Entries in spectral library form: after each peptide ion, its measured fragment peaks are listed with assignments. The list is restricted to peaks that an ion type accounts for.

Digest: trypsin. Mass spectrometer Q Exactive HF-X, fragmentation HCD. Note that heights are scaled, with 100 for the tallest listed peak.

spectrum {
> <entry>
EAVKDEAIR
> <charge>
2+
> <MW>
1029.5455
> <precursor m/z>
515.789
| m/z | abundance | Ion |
| :-: | :-: | :-: |
| 102.0567 | 8 | a1 |
| 173.0946 | 16 | a2 |
| 175.1215 | 18 | y1 |
| 183.0793 | 10 | b2-H2O |
| 201.0898 | 36 | b2 |
| 228.1737 | 8 | int VK |
| 282.1496 | 3 | b3-H2O |
| 300.1597 | 4 | b3 |
| 357.6972 | 7 | y6-NH3++ |
| 359.2439 | 9 | y3 |
| 366.2110 | 24 | y6++ |
| 415.7461 | 20 | y7++ |
| 451.2650 | 13 | y8++ |
| 488.2893 | 22 | y4 |
| 506.7817 | 100 | p-H2O++ |
| 525.2760 | 5 | b5-H2O |
| 543.2849 | 3 | b5 |
| 603.3177 | 61 | y5 |
| 714.3890 | 3 | y6-NH3 |
| 731.4148 | 46 | y6 |
| 830.4849 | 15 | y7 |
}
Conf.: confident

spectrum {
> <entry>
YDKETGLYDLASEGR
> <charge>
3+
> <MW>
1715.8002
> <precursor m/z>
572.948
| m/z | abundance | Ion |
| :-: | :-: | :-: |
| 136.0776 | 100 | immonium Y |
| 158.0943 | 17 | y1-NH3 |
| 175.1214 | 97 | y1 |
| 232.1437 | 18 | y2 |
| 279.0989 | 18 | b2 |
| 448.2215 | 57 | y4 |
| 519.2583 | 79 | y5 |
| 632.3425 | 30 | y6 |
| 747.3708 | 31 | y7 |
| 807.4039 | 24 | b7 |
| 1085.4957 | 18 | b9 |
}
Conf.: confident

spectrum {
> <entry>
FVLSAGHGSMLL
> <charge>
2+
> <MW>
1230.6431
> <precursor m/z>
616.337
| m/z | abundance | Ion |
| :-: | :-: | :-: |
| 104.0545 | 8 | immonium M |
| 110.0733 | 3 | immonium H |
| 120.0826 | 73 | immonium F |
| 132.1038 | 15 | y1 |
| 173.1309 | 4 | int LS-CO |
| 201.1259 | 4 | int LS |
| 219.1522 | 100 | a2 |
| 227.1789 | 4 | y2-H2O |
| 245.1904 | 10 | y2 |
| 247.1474 | 50 | b2 |
| 353.1593 | 4 | int SAGH |
| 360.2334 | 7 | b3 |
| 657.3466 | 5 | y6 |
| 785.4066 | 6 | y8 |
| 854.4297 | 17 | y9-H2O |
| 856.4431 | 9 | b9 |
| 872.4404 | 17 | y9 |
| 959.4869 | 4 | a10 |
| 967.5139 | 5 | y10-H2O |
| 969.4753 | 8 | b10-H2O |
| 985.5258 | 32 | y10 |
| 987.4852 | 17 | b10 |
| 1100.5703 | 6 | b11 |
}
Conf.: confident

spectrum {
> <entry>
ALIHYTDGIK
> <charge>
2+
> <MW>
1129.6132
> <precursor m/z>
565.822
| m/z | abundance | Ion |
| :-: | :-: | :-: |
| 110.0731 | 46 | immonium H |
| 129.1042 | 30 | y1-H2O |
| 130.0883 | 36 | y1-NH3 |
| 136.0772 | 4 | immonium Y |
| 147.1149 | 60 | y1 |
| 157.1358 | 55 | a2 |
| 185.1311 | 56 | b2 |
| 186.1320 | 3 | b2 iso1 |
| 223.1586 | 7 | int IH-CO |
| 251.1538 | 21 | int IH |
| 260.1998 | 6 | y2 |
| 273.1376 | 4 | int HY-CO |
| 298.2169 | 5 | b3 |
| 301.1328 | 11 | int HY |
| 317.2229 | 45 | y3 |
| 407.2830 | 13 | a4 |
| 408.2106 | 4 | y7-H2O++ |
| 414.2209 | 3 | int IHY |
| 417.2169 | 100 | y7++ |
| 432.2518 | 6 | y4 |
| 435.2773 | 20 | b4 |
| 437.1711 | 5 | int YTDG |
| 473.7595 | 44 | y8++ |
| 517.2114 | 16 | int HYTD |
| 530.3031 | 13 | y9++ |
| 533.3013 | 24 | y5 |
| 556.8205 | 4 | p-H2O++ |
| 570.3478 | 5 | a5 |
| 598.3434 | 11 | b5 |
| 678.3552 | 4 | y6-H2O |
| 696.3660 | 70 | y6 |
| 699.3876 | 4 | b6 |
| 814.4180 | 11 | b7 |
| 833.4266 | 74 | y7 |
| 871.4413 | 24 | b8 |
| 946.5128 | 27 | y8 |
| 956.5312 | 6 | a9 |
| 984.5352 | 6 | b9 |
}
Conf.: confident

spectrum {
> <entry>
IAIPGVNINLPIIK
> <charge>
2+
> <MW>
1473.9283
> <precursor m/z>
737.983
| m/z | abundance | Ion |
| :-: | :-: | :-: |
| 129.1038 | 4 | y1-H2O |
| 130.0885 | 3 | y1-NH3 |
| 147.1147 | 10 | y1 |
| 155.0837 | 10 | int PG |
| 157.1357 | 7 | a2 |
| 185.1310 | 41 | b2 |
| 254.1533 | 10 | int PGV |
| 260.1998 | 7 | y2 |
| 298.2153 | 6 | b3 |
| 327.2059 | 3 | int VNI |
| 368.1975 | 7 | int PGVN |
| 438.2736 | 3 | int INLP |
| 455.2673 | 2 | int NINL |
| 470.3403 | 20 | y4 |
| 481.2819 | 7 | int PGVNI |
| 580.8634 | 3 | y11-NH3++ |
| 583.4252 | 4 | y5 |
| 589.3768 | 100 | y11++ |
| 595.3313 | 4 | int PGVNIN |
| 645.9199 | 10 | y12++ |
| 697.4692 | 13 | y6 |
| 810.5536 | 6 | y7 |
| 924.6004 | 17 | y8 |
| 1023.6667 | 4 | y9 |
| 1080.6924 | 10 | y10 |
| 1177.7456 | 47 | y11 |
}
Conf.: confident